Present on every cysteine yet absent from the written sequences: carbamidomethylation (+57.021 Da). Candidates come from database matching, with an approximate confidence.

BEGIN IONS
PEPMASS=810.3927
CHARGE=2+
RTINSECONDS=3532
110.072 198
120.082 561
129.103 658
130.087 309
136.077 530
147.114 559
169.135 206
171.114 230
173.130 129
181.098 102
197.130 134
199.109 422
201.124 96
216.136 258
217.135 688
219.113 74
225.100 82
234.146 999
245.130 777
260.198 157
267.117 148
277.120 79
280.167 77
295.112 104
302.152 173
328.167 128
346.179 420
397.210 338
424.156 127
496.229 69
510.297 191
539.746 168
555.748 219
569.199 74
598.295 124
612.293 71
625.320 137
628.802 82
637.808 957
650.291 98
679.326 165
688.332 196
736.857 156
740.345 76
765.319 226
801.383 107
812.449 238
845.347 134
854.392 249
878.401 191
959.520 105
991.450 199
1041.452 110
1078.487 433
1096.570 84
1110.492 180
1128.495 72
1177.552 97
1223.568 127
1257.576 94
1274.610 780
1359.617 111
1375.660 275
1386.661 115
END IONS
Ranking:
1. FPTPVSHNDDLYSK (prob. 99%)
Molecular formula: C73H106N18O24; Precursor error: +5.0 ppm; Matched intensity: 82%; Bond coverage: 13 of 13; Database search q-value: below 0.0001; Protein: Large ribosomal subunit protein uL1 (RPL10A, Q9UVJ4); Neutral mass: 1618.771 Da; Residues whose order the peaks leave open: none
Explained peaks:
y1: 147.11
y2: 234.15
y3: 397.21
y4: 510.30
y5: 625.32
y6: 740.35
y7: 854.39
y8: 991.45
y8++: 496.23
y9: 1078.49
y9++: 539.75
y10: 1177.55
y11: 1274.61
y11++: 637.81
y12: 1375.66
y12++: 688.33
y13++: 736.86
b2: 245.13
b3: 346.18
b10: 1110.49
b10++: 555.75
b11: 1223.57
b11++: 612.29
y1-H2O: 129.10
y1-NH3: 130.09
y2-H2O: 216.14
y11-NH3: 1257.58
y11-H2O++: 628.80
y12-H2O++: 679.33
b3-H2O: 328.17
a2: 217.14
p-H2O++: 801.38
int PV-CO: 169.14
int PT-CO: 171.11
int PT-H2O: 181.10
int PV: 197.13
int PT: 199.11
int SH: 225.10
int PVSHND: 650.29
Imm-H: 110.07
Imm-F: 120.08
Imm-Y: 136.08

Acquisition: The analysed material came from Candida albicans. Sample details: material: isolated mitochondria; extract: FASP trypsin digest. The proteins had been digested by trypsin. Acquisition details: instrument LTQ Orbitrap Elite, fragmentation HCD.